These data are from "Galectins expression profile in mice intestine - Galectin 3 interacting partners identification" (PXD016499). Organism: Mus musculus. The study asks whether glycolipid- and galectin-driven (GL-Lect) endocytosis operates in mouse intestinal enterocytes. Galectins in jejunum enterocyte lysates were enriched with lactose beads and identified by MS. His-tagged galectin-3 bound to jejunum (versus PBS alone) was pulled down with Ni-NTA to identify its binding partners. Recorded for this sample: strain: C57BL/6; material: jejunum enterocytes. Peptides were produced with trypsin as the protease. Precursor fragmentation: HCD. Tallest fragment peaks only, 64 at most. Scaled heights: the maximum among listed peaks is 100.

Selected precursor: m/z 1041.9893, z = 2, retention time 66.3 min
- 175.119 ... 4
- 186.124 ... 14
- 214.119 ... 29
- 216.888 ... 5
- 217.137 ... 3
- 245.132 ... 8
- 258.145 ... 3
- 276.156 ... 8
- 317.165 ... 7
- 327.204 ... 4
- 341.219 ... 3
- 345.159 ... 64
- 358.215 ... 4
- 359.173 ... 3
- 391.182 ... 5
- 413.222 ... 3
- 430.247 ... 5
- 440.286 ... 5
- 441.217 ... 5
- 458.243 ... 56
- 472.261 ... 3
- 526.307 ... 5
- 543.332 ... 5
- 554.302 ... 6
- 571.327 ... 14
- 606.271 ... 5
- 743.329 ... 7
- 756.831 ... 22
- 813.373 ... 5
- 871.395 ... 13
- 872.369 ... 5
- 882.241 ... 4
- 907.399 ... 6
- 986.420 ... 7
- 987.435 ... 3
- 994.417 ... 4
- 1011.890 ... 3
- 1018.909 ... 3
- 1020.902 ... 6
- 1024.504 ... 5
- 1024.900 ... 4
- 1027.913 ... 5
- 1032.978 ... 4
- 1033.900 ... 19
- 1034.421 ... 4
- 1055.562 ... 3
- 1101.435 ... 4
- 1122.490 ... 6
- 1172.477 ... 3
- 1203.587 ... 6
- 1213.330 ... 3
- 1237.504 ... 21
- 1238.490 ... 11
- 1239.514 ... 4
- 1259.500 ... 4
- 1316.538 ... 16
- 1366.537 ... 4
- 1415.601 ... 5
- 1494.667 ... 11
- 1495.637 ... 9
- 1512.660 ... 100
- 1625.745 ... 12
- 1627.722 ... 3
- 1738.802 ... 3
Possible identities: {"NVMLLPVGSADDGAHSQN(deam)EK": "98%"}
PTMs: deamidation on N18; Molecular formula: C86H139N25O33S; Mass error: -2.3 ppm; Share of listed intensity explained: 73%; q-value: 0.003; From protein: Cytosolic non-specific dipeptidase (Cndp2, Q9D1A2); Protein positions: 431-450; Residues the ladder does not order: N1-V2, G13-A14, S16-Q17, E19-K20
Fragment matches:
- 175.119 ... 4 [none]
- 186.124 ... 14 [a2]
- 214.119 ... 29 [b2]
- 216.888 ... 5 [none]
- 217.137 ... 3 [int. ML-CO]
- 245.132 ... 8 [int. ML]
- 258.145 ... 3 [y2-H2O]
- 276.156 ... 8 [y2]
- 317.165 ... 7 [a3]
- 327.204 ... 4 [none]
- 341.219 ... 3 [none]
- 345.159 ... 64 [b3]
- 358.215 ... 4 [int. MLL]
- 359.173 ... 3 [none]
- 391.182 ... 5 [y3]
- 413.222 ... 3 [none]
- 430.247 ... 5 [a4]
- 440.286 ... 5 [none]
- 441.217 ... 5 [b4-NH3]
- 458.243 ... 56 [b4]
- 472.261 ... 3 [none]
- 526.307 ... 5 [none]
- 543.332 ... 5 [a5]
- 554.302 ... 6 [b5-NH3]
- 571.327 ... 14 [b5]
- 606.271 ... 5 [y5]
- 743.329 ... 7 [y6]
- 756.831 ... 22 [y15²⁺]
- 813.373 ... 5 [y16²⁺]
- 871.395 ... 13 [y8]
- 872.369 ... 5 [none]
- 882.241 ... 4 [none]
- 907.399 ... 6 [none]
- 986.420 ... 7 [y9]
- 987.435 ... 3 [none]
- 994.417 ... 4 [none]
- 1011.890 ... 3 [none]
- 1018.909 ... 3 [none]
- 1020.902 ... 6 [none]
- 1024.504 ... 5 [none]
- 1024.900 ... 4 [none]
- 1027.913 ... 5 [none]
- 1032.978 ... 4 [precursor-H2O²⁺]
- 1033.900 ... 19 [none]
- 1034.421 ... 4 [none]
- 1055.562 ... 3 [none]
- 1101.435 ... 4 [y10]
- 1122.490 ... 6 [none]
- 1172.477 ... 3 [y11]
- 1203.587 ... 6 [none]
- 1213.330 ... 3 [none]
- 1237.504 ... 21 [none]
- 1238.490 ... 11 [none]
- 1239.514 ... 4 [none]
- 1259.500 ... 4 [y12]
- 1316.538 ... 16 [y13]
- 1366.537 ... 4 [none]
- 1415.601 ... 5 [y14]
- 1494.667 ... 11 [y15-H2O]
- 1495.637 ... 9 [y15-NH3]
- 1512.660 ... 100 [y15]
- 1625.745 ... 12 [y16]
- 1627.722 ... 3 [none]
- 1738.802 ... 3 [y17]